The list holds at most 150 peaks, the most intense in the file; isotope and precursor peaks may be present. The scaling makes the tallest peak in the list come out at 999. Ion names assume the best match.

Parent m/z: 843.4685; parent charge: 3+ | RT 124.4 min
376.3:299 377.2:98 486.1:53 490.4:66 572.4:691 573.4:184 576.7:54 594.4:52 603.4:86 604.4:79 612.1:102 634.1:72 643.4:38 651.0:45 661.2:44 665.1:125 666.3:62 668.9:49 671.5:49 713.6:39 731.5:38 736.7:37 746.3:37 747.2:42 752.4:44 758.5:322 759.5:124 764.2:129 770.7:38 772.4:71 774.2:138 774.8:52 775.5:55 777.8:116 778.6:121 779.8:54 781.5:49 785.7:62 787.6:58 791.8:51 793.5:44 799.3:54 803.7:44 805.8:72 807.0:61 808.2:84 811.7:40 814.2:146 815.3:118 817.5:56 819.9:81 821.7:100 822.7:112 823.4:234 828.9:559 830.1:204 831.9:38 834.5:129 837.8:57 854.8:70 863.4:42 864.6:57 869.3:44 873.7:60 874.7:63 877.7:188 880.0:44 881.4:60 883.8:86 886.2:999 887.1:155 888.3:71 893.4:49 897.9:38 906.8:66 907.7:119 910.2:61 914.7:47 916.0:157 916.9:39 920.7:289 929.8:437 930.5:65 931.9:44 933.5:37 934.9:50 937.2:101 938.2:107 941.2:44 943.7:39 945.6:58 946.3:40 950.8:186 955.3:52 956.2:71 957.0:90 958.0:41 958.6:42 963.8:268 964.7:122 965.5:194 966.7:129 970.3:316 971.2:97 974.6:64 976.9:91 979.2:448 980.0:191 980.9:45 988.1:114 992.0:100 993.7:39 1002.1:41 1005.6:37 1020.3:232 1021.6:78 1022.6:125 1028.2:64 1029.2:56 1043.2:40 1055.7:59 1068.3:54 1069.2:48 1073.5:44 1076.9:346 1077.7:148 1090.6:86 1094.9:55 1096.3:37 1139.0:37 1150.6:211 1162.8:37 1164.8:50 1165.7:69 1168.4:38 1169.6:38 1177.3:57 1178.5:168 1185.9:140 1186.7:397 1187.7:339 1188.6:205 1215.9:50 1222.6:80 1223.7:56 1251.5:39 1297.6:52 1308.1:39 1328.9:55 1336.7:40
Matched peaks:
376.3  y1 +K[TMT6plex]
572.4  y3 +PV
671.5  y4 +V
758.5  y5 +S
974.6  y7 +TD
1222.6  y9 +PE[Cation:Na]
612.1  y9++
1336.7  y10 +N
821.7  y13++ +TGF
963.8  y16++ +GNL
1020.3  y17++ +L
490.4  b2 +[TMT6plex]-FL
603.4  b3 +L
828.9  b13++
886.2  b14++ +D
929.8  b15++ +S
979.2  b16++ +V
920.7  b15-H2O++
970.3  b16-H2O++
1076.9  y18++ or b18++
573.4  y3 isotope
759.5  y5 isotope
1223.7  y9 isotope
Proposed peptide: [TMT6plex]-FLLGNLTGFNPETDSVPVK[TMT6plex] and a sodium ion in place of a proton (+21.982 Da), position not fixed by the fragments
Estimated probability: 90%
Taxon: Mus musculus | Observed mass: 2527.384 Da

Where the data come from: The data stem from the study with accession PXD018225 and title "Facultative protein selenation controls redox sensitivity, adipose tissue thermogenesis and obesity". Sample from Mus musculus. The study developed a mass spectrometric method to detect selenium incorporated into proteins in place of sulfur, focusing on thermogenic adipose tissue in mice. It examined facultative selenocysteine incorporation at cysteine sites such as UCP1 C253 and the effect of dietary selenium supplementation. Proteins were cut into peptides with trypsin. Note that the data were acquired on LTQ Orbitrap Velos with CID fragmentation. Fragments were measured at unit resolution, so match them within 0.5 m/z.